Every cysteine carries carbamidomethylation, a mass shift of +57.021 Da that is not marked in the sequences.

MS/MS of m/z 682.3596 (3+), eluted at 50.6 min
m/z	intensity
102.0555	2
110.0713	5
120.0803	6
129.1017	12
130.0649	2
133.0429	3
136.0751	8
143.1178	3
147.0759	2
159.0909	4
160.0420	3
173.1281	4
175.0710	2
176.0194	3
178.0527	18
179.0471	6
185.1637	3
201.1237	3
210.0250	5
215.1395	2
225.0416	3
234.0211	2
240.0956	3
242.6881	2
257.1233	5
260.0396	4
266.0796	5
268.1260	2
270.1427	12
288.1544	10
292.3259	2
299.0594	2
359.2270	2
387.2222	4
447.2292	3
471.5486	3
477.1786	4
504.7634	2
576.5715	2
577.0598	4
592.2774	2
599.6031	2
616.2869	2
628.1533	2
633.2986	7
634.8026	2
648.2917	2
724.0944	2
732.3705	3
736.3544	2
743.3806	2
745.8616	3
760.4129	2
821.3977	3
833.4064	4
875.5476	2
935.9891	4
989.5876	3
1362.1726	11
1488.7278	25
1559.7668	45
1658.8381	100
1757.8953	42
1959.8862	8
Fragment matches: 102.0555: Imm-E, 133.0429: Imm-C(cam), 147.0759: a2, 159.0909: Imm-W, 173.1281: int. SL-CO, 175.0710: b2, 201.1237: int. SL, 215.1395: int. LT, 270.1427: b3-H2O, 288.1544: b3, 359.2270: a4, 387.2222: b4, 447.2292: y4, 616.2869: y5-NH3, 633.2986: y5, 732.3705: y6, 736.3544: y12-NH3++, 821.3977: y14-NH3++, 935.9891: y16++, 1488.7278: y12, 1559.7668: y13, 1658.8381: y14, 1757.8953: y15
Candidate: SSLVVAPRCELTVWSRQG, probability 0.90
Mods: only the fixed ones
Molecular formula: C88H145N27O27S
Error: +2.2 ppm
Explained intensity: 63%
Bonds covered: 8 of 17

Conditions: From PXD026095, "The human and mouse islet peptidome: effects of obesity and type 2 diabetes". The study covers Homo sapiens and Mus musculus. Sample preparation did not include digestion with a protease. Which instrument? Q Exactive.